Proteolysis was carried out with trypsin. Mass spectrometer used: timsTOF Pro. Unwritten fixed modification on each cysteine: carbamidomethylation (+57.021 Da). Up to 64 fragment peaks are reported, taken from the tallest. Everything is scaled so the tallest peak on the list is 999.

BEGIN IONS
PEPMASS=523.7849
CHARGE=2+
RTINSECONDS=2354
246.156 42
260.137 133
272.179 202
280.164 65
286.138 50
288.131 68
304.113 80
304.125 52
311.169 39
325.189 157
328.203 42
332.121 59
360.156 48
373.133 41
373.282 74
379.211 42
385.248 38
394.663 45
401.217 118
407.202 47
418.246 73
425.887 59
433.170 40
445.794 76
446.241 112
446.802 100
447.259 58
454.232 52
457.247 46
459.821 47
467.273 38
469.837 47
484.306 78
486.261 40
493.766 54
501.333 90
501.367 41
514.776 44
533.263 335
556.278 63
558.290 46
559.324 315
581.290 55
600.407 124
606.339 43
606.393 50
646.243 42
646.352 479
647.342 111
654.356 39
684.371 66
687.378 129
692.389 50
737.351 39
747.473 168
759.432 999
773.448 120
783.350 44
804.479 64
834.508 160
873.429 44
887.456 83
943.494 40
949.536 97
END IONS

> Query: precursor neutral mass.
1045.555 Da. Working: subtract the proton mass 1.00728 from the m/z, then multiply by 2.

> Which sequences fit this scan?
TWLLDAATR
Confidence: 98%
Also possible: none

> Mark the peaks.
y7 759.432
y6 646.352
y5 533.263
a2 260.137
b3 401.217
y4 418.246
b2 288.131
parent-H2O^2 514.776

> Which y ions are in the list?
y4, y5, y6 and y7.

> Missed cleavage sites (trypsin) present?
The peptide contains none.